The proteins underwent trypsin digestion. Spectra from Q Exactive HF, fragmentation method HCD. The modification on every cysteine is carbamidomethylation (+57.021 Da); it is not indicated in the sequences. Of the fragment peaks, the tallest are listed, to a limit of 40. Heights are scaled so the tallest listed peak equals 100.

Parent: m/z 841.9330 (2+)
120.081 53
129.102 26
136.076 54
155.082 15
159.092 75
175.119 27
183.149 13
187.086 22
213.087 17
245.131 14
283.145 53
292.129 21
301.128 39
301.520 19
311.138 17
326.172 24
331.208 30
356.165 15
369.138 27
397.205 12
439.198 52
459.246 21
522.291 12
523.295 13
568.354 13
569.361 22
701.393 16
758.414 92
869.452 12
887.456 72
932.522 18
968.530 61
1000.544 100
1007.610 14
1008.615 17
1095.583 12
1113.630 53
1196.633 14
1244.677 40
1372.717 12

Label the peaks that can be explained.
{"imm(F)": 120.08, "imm(Y)": 136.08, "y1": 175.12, "internal ML": 245.13, "a2": 283.15, "internal YQ": 292.13, "b2": 311.14, "y3": 331.21, "b3": 439.20, "y7": 701.39, "y8": 758.41, "y9-H2O": 869.45, "y9": 887.46, "y10": 1000.54, "y11": 1113.63, "y12": 1244.68, "y13": 1372.72}

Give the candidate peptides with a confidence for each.
FYQMLLEGGALEGVR
Probability correct: 0.99
Other possibilities: none close

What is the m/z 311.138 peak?
m/z 311.138 corresponds to b2, i.e. the first 2 residues (FY), charge 1+.

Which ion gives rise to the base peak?
Ion: y10. m/z: 1000.544. Corresponds to the last 10 residues (LEGGALEGVR), charge 1+.